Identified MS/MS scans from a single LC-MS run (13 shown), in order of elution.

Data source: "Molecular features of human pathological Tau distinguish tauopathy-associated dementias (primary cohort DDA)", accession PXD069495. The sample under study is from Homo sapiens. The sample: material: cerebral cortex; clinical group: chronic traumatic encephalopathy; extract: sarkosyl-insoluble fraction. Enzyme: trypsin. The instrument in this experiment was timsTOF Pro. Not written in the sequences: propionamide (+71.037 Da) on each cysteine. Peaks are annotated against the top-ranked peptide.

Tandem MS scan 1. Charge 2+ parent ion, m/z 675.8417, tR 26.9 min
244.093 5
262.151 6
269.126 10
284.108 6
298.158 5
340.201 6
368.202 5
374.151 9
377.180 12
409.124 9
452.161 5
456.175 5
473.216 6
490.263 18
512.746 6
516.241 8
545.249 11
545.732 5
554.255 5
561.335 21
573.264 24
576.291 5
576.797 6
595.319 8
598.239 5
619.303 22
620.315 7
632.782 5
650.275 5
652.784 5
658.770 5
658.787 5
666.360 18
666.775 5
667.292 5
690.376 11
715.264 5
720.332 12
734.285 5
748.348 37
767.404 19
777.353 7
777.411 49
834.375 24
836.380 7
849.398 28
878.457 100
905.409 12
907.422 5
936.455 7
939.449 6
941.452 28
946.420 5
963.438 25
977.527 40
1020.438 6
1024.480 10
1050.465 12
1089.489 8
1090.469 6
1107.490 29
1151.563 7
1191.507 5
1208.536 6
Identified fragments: y8 (878.457) | y7 (777.411) | y9 (977.527) | y5 (561.335) | y6 (690.376) | b4 (374.151) | y10 (1151.563) | y10++ iso1 (576.797) | b5 (473.216) | y10++ (576.291)
Likeliest peptide: AGACVTSESTVVR
Probability: 0.99
Matched intensity: 31%; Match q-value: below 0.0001; Protein's organism: Homo sapiens; Observed mass: 1349.669 Da
Probably co-isolated: DSQDAGGFGPEDR [z=2] - y4 (516.241) | y5 (573.264) | y6 (720.332) | y7 (777.353) | y8 (834.375) | y9 (905.409) | y10 (1020.438)

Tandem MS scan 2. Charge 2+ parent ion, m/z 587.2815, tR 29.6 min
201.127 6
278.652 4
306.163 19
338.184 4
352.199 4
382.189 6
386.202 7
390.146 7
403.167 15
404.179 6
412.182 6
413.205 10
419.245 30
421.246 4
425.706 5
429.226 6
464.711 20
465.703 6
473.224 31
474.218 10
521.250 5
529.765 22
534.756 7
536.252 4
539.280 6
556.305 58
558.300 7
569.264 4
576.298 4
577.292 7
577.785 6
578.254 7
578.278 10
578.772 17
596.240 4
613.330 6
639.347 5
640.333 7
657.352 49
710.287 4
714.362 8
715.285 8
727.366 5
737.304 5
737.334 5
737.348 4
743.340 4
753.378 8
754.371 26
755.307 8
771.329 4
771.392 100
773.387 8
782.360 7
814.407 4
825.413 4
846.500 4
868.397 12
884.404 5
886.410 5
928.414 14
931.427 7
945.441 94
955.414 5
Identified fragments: y6 (771.392) | y7 (945.441) | y4 (556.305) | y5 (657.352) | y7++ (473.224) | y3 (419.245) | y6-NH3 (754.371) | y8++ (529.765) | y7-NH3++ (464.711) | y2 (306.163) | prec-NH3++ (578.772) | b3 (403.167) | y7-NH3 (928.414) | b7 (868.397) | prec-H2O++ (578.278) | b6 (755.307) | y6-H2O (753.378) | y5-NH3 (640.333) | y6++ (386.202) | internal CNT (390.146) | y4-NH3 (539.280) | internal HLM (382.189) | a2 (201.127) | b6-H2O (737.304) | b7-H2O++ (425.706) | y8-NH3++ (521.250) | y5-H2O (639.347) | y4++ (278.652) | internal THL (352.199)
Likeliest peptide: DLCNTHLMR
Probability: 0.99
Matched intensity: 75%; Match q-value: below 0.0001; Protein's organism: Homo sapiens; Observed mass: 1172.548 Da

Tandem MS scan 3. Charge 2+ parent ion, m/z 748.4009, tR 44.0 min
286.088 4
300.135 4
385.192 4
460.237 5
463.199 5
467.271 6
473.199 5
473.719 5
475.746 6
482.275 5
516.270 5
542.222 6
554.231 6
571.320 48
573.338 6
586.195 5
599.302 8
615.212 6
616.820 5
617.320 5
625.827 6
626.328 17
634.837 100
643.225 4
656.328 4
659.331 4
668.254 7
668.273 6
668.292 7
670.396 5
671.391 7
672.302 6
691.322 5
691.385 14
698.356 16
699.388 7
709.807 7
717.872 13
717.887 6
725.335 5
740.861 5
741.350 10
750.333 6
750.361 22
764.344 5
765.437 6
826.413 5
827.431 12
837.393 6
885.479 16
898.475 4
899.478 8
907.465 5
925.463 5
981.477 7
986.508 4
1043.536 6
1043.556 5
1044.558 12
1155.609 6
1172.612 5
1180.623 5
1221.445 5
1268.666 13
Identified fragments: y12++ (634.837) | y5 (571.320) | y12-NH3++ (626.328) | y8 (885.479) | b7 (698.356) | y13++ (691.385) | y12 (1268.666) | y12-H2O++ (625.827) | y6 (670.396) | y10 (1043.556) | b8 (826.413) | b9-H2O (907.465) | b9 (925.463) | y9 (986.508)
Likeliest peptide: NLPQGTSQVPADLR
Probability: 0.99
Matched intensity: 45%; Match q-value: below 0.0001; Protein's organism: Homo sapiens; Observed mass: 1494.787 Da

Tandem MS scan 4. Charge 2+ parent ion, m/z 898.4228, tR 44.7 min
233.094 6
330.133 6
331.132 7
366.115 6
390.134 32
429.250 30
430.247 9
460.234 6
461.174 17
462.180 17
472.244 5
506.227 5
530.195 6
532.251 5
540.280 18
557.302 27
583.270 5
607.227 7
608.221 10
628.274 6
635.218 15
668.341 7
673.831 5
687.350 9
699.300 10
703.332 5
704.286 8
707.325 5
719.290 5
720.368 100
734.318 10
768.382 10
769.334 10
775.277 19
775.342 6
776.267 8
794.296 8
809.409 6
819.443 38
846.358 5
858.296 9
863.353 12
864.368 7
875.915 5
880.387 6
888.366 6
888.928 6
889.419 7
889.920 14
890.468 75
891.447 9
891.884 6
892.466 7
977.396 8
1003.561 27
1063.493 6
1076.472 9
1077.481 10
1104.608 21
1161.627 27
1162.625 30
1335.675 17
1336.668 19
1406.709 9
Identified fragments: y6 (720.368) | y8 (890.468) | y7 (819.443) | b3 (390.134) | y11 iso1 (1162.625) | y4 (429.250) | y5 (557.302) | y9 (1003.561) | y11 (1161.627) | y10 (1104.608) | b7-H2O (775.277) | y12 iso1 (1336.668) | y5-NH3 (540.280) | b4 (461.174) | y12 (1335.675) | b5 (635.218) | prec-NH3++ (889.920) | b10 iso1 (1077.481) | y14++ (768.382) | y13 (1406.709) | b10 (1076.472) | b9 (977.396) | a5 (607.227) | y12++ (668.341) | prec-H2O++ (889.419) | a2 (233.094) | b8-H2O (888.366) | internal EEA (330.133) | y6-NH3 (703.332)
Likeliest peptide: MEEACGTIAVYQGPQK
Probability: 0.99
Matched intensity: 71%; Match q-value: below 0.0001; Protein's organism: Homo sapiens; Observed mass: 1794.831 Da

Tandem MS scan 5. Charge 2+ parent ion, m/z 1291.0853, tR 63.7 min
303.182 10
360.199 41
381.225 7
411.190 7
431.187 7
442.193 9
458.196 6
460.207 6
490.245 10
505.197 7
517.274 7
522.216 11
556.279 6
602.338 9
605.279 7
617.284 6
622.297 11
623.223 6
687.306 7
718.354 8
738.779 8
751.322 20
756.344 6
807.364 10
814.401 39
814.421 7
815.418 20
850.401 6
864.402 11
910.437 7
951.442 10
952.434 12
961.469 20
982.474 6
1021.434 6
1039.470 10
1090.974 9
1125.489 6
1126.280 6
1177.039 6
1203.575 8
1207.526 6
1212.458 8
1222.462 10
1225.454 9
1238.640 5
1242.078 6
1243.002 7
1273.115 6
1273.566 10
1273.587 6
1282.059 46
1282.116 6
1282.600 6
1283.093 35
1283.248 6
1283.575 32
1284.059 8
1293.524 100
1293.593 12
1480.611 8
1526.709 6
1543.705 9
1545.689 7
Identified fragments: y3 (360.199) | y7 (814.401) | b6 (751.322) | y8 (961.469) | b7 (864.402) | internal QTEY (522.216) | y14-NH3++ (807.364) | y2 (303.182) | b8 (951.442) | y13 (1543.705) | b4-H2O (442.193) | y10 (1203.575) | b9-NH3 (1021.434) | y13-NH3 (1526.709) | b4 (460.207) | y15-H2O++ (850.401) | prec-NH3++ (1282.600)
Likeliest peptide: TQTEYQLSSPDQQNFPDLEGQR
Probability: 0.90
Matched intensity: 30%; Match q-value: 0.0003; Protein's organism: Homo sapiens; Observed mass: 2580.156 Da

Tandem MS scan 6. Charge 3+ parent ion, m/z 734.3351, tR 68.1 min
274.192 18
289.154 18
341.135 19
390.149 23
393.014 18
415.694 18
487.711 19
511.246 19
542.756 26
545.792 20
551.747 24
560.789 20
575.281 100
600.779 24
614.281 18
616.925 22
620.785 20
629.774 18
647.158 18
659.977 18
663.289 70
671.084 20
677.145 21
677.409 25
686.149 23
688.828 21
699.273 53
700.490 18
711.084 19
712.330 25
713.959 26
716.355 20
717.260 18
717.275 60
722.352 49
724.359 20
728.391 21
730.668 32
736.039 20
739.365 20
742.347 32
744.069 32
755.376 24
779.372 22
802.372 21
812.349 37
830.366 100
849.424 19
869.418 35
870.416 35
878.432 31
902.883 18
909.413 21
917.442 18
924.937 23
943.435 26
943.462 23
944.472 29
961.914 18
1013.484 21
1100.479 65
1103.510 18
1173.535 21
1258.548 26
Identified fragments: y5 (575.281) | b9 (830.366) | y9 (1100.479) | b8 (717.275) | b8-H2O (699.273) | y6 (722.352) | b9-H2O (812.349) | y7 iso1 (870.416) | y7 (869.418) | b10 (943.435) | y11 (1258.548) | a9 (802.372) | y11-H2O++ (620.785) | y11++ (629.774) | y2 (274.192) | b9++ (415.694)
Likeliest peptide: SHSGSSSSLLSAGCFFGDEVR
Probability: 0.90
Matched intensity: 38%; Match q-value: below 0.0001; Protein's organism: Homo sapiens; Observed mass: 2199.983 Da

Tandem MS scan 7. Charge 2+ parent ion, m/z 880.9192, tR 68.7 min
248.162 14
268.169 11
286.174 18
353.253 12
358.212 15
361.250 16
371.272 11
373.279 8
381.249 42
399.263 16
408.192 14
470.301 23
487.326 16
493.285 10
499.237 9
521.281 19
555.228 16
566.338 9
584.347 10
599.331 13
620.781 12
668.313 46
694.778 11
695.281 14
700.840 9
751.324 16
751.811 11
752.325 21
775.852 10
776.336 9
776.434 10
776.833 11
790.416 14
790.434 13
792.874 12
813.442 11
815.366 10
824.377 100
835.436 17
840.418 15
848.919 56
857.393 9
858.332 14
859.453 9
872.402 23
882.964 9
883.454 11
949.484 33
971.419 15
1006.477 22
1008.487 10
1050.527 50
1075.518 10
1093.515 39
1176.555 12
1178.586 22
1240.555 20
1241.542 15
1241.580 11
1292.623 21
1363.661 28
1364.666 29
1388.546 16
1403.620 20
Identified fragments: y13++ (824.377) | prec-CH4SO++ (848.919) | b5 (668.313) | y9 (1093.515) | prec-NH3++ (872.402) | y4-NH3 (470.301) | y8 (1006.477) | y10 (1240.555) | y11 (1403.620) | b4 (521.281) | b11 (1388.546) | y4 (487.326) | internal PFYM[+15.9949] (555.228) | b3 (358.212) | b8 (971.419) | internal PFY (408.192) | y6 (790.416) | y5-NH3 (599.331) | y10++ (620.781) | y10-CH4SO (1176.555) | y9-H2O (1075.518) | y13-H2O++ (815.366) | y12++ (775.852) | y3 (373.279)
Likeliest peptide: IPFYM[+15.9949]STDCENLLK
Probability: 0.99
Matched intensity: 47%; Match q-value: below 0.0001; Observed mass: 1759.824 Da

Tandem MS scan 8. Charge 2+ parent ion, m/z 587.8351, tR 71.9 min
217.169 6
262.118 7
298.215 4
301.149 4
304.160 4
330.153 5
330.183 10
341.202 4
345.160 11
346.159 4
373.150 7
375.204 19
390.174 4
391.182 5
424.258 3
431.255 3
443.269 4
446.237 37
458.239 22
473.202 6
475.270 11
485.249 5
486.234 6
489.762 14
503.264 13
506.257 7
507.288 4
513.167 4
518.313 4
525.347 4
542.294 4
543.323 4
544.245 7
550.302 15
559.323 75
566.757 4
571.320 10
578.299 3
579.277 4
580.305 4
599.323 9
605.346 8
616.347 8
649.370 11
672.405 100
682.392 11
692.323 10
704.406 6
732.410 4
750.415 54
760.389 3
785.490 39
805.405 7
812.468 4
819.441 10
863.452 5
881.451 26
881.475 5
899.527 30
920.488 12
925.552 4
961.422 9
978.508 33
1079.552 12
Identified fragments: y6 (672.405) | y5 (559.323) | y7 (785.490) | y4 (446.237) | y8 (899.527) | y3 (375.204) | b5 (503.264) | a5 (475.270) | b6-NH3 (599.323) | b6 (616.347) | b4-NH3 (373.150) | internal FN (262.118) | b5-NH3 (486.234) | b5-H2O (485.249) | internal LLA (298.215) | y5-NH3 (542.294) | b4 (390.174) | y2 (304.160)
Likeliest peptide: AGFNLLLAAER
Probability: 0.99
Matched intensity: 48%; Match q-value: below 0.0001; Protein's organism: Homo sapiens; Observed mass: 1173.656 Da

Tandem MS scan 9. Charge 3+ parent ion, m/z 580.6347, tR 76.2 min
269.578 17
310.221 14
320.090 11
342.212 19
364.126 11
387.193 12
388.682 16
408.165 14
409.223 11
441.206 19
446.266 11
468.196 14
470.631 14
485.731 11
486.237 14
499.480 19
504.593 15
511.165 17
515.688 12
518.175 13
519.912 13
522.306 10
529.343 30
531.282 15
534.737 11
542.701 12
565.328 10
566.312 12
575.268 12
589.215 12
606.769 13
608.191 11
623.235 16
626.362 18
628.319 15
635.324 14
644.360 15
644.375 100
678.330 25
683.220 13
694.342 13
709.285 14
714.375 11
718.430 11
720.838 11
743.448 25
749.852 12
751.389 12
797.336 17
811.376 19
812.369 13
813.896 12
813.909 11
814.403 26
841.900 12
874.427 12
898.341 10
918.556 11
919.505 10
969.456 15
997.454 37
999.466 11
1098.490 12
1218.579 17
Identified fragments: y6 (644.375) | b8 (997.454) | y5 (529.343) | y7 (743.448) | y11++ (678.330) | y3-NH3 (342.212) | b7 (811.376) | y6-H2O (626.362) | y10 (1218.579) | a8 (969.456) | y14++ (813.909) | b5 (522.306)
Likeliest peptide: LSLAHCDWVDGLALR
Probability: 0.99
Matched intensity: 32%; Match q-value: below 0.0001; Protein's organism: Homo sapiens; Observed mass: 1738.882 Da

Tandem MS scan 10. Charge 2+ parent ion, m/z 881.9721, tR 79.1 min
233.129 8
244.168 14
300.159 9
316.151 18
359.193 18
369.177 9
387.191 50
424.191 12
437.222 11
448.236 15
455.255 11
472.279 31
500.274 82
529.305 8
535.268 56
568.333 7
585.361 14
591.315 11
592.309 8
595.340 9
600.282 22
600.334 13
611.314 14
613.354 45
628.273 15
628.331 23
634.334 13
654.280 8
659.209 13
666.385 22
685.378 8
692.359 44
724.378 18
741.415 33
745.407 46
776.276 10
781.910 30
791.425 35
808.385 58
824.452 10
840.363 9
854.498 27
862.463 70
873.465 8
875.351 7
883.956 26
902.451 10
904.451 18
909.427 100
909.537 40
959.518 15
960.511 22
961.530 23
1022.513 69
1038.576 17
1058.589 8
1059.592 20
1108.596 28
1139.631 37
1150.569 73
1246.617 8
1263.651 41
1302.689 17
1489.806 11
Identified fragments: y7 (909.427) | b5 (500.274) | y9 (1150.569) | y8 (1022.513) | y6 (808.385) | y4 (535.268) | b4 (387.191) | b6 (613.354) | y10 (1263.651) | b7 (741.415) | a5 (472.279) | y13++ (781.910) | b8 (854.498) | a4 (359.193) | y12++ (724.378) | b3 (316.151) | y3 (448.236) | a6 (585.361) | y5 (634.334) | b6-H2O (595.340) | internal DAL (300.159) | b4-H2O (369.177) | prec-NH3++ (873.465) | y10-NH3 (1246.617)
Likeliest peptide: ISDALLQLTCVSCVR
Probability: 0.99
Matched intensity: 53%; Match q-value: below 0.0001; Protein's organism: Homo sapiens; Observed mass: 1761.930 Da

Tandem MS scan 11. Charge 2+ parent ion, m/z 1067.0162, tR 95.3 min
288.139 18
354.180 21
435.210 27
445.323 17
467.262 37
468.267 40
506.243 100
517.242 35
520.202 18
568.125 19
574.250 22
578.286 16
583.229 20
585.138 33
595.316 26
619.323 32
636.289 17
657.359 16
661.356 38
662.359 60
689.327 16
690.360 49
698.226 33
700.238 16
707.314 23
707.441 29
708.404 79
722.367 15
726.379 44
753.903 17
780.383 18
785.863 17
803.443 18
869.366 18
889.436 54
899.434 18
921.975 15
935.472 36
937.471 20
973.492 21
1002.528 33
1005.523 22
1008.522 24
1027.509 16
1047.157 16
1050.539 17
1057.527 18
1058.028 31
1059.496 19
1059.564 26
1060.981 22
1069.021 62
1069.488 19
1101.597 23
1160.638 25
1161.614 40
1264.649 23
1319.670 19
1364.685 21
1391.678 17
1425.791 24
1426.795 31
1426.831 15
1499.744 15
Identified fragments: y7 (889.436) | y6 (726.379) | y8 (1002.528) | y9 (1101.597) | y10 (1264.649) | b5-H2O (574.250) | b7 (869.366)
Likeliest peptide: ESVFENYYVIYSSTLYR
Probability: 0.90
Matched intensity: 12%; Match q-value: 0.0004; Protein's organism: Homo sapiens; Observed mass: 2132.018 Da

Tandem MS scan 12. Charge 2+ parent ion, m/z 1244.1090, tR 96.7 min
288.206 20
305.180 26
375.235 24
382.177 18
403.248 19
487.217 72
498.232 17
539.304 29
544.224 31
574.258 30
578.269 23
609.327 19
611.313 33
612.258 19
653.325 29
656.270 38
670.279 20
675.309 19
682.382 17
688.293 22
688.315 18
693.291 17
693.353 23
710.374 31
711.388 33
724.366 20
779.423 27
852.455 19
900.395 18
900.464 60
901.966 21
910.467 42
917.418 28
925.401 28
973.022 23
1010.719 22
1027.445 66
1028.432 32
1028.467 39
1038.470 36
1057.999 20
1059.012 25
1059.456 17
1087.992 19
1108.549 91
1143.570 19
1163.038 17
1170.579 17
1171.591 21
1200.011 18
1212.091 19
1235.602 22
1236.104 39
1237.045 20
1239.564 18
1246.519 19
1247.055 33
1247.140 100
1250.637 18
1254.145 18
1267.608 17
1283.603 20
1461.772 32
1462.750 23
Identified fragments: b9 (910.467) | prec-NH3++ iso1 (1236.104) | b6 (611.313) | b7 (710.374) | y5 (653.325) | y3 (375.235) | b7-NH3 (693.353) | prec-NH3++ (1235.602) | b11 iso1 (1171.591) | y6 (724.366) | y2 (288.206) | y20++ (1143.570) | b5 (498.232) | b11 (1170.579)
Likeliest peptide: SNAPQIVAEM[+15.9949]LSYLETADYSIR
Probability: 0.90
Matched intensity: 20%; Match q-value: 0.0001; Protein's organism: Homo sapiens; Observed mass: 2486.203 Da

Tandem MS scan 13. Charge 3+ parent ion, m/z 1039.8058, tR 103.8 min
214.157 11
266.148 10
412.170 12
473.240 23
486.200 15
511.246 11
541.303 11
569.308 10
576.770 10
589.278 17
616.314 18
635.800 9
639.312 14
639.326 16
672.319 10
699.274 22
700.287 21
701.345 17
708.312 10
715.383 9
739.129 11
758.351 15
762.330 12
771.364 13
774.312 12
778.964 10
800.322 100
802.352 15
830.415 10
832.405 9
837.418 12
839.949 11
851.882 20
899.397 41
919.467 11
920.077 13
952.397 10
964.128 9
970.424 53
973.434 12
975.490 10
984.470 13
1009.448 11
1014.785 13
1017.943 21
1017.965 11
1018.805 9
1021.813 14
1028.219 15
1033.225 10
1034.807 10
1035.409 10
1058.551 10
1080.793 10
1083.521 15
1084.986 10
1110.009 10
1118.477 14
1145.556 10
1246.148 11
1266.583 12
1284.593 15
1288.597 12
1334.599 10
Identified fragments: y6 (800.322) | y8 (970.424) | y7 (899.397) | b4 (473.240) | y5 (699.274) | b6 (701.345) | y9 (1083.521) | y11 (1284.593) | y24+++ (920.077) | y11-H2O (1266.583) | b11 (1288.597) | y10-H2O++ (576.770) | y12++ (708.312)
Likeliest peptide: MDLIDLEDETIDAEVMNSLAVTM[+15.9949]DDFR
Probability: 0.90
Matched intensity: 36%; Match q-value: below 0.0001; Protein's organism: Homo sapiens; Observed mass: 3116.396 Da